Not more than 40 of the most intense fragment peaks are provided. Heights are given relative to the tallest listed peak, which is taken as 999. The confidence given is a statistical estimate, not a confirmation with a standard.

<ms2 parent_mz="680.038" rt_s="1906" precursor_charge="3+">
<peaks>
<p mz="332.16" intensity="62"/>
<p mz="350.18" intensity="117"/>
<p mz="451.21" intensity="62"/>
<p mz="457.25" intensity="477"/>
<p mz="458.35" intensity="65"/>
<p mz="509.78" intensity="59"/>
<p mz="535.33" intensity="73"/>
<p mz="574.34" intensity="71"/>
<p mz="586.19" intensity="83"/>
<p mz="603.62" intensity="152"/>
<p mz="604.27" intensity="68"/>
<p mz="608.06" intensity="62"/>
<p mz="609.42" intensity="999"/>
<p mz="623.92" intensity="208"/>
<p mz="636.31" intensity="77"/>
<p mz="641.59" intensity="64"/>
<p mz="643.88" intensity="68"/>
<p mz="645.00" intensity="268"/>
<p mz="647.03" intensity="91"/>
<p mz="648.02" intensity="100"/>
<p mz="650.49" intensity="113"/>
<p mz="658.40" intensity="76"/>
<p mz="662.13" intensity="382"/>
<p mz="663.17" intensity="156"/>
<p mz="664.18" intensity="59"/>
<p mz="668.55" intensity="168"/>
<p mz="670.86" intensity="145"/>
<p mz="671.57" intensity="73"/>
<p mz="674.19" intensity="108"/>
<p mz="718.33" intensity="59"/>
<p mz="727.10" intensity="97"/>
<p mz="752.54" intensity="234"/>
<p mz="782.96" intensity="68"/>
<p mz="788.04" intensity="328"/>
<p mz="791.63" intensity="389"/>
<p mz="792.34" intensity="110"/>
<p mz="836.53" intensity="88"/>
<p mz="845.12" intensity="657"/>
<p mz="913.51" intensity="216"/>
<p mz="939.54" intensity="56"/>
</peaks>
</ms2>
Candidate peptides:
- VLHNAQEVEK(tmtpro)EPGQR, probability 0.99
Elemental formula: C81[13C]7H145N25[15N]2O28
Theoretical neutral mass: 2037.0928 Da
Backbone bonds with an ion: 10 of 14
Organism: Homo sapiens
Measured neutral mass: 2037.092 Da
Identified fragments:
* 457.25 = y4
* 586.19 = y5
* 509.78 = y6++
* 574.34 = y7++
* 623.92 = y8++
* 752.54 = y10++
* 788.04 = y11++
* 845.12 = y12++
* 913.51 = y13++
* 609.42 = y13+++
* 647.03 = y14+++
* 350.18 = b3
* 535.33 = b5
* 792.34 = b7
* 727.10 = b10++
* 791.63 = b11++
* 674.19 = prec-H2O+++
* 458.35 = y4 iso1

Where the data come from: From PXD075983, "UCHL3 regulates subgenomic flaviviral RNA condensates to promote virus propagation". Source organism: Homo sapiens. Recorded for this sample: strain: HEK293; material: streptavidin pulldown of cell lysate; extract: biotinylated proteins (BASU proximity labelling, streptavidin enrichment); mixed conditions: ZIKV sfRNA-BoxB or control RNA motif, Zika virus or mock infection. Enzyme used for proteolysis: trypsin. How were the spectra acquired? On Q Exactive HF, using CID. Fragment tolerance: 0.5 m/z.